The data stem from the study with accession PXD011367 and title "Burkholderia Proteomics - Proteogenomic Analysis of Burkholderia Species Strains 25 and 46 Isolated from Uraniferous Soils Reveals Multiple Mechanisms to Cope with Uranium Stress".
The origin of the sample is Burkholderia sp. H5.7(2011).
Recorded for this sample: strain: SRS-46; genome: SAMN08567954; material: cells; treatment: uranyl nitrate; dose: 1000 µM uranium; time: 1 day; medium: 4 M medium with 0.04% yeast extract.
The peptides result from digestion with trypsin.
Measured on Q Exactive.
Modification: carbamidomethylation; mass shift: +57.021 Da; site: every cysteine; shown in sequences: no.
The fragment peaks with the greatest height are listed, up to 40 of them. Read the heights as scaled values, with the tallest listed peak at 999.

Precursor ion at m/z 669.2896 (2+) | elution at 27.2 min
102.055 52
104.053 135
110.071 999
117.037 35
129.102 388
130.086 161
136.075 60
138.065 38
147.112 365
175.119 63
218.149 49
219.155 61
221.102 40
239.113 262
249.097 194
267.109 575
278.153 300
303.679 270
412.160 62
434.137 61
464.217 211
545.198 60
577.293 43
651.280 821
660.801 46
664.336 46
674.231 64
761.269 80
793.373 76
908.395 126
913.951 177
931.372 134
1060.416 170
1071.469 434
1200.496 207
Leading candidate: HEYDESIGEMK (0.99)
Modified residues: none; Calculated monoisotopic mass: 1336.5605 Da; Share of listed intensity explained: 76%; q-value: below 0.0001; Observed mass: 1336.565 Da; Order taken from the database: none
Assignments: 147.112 y1 | 278.153 y2 | 464.217 y4 | 577.293 y5 | 664.336 y6 | 793.373 y7 | 908.395 y8 | 1071.469 y9 | 1200.496 y10 | 267.109 b2 | 545.198 b4 | 674.231 b5 | 761.269 b6 | 931.372 b8 | 1060.416 b9 | 129.102 y1-H2O | 130.086 y1-NH3 | 249.097 b2-H2O | 412.160 b3-H2O | 239.113 a2 | 102.055 imm E | 104.053 imm M | 110.071 imm H | 136.075 imm Y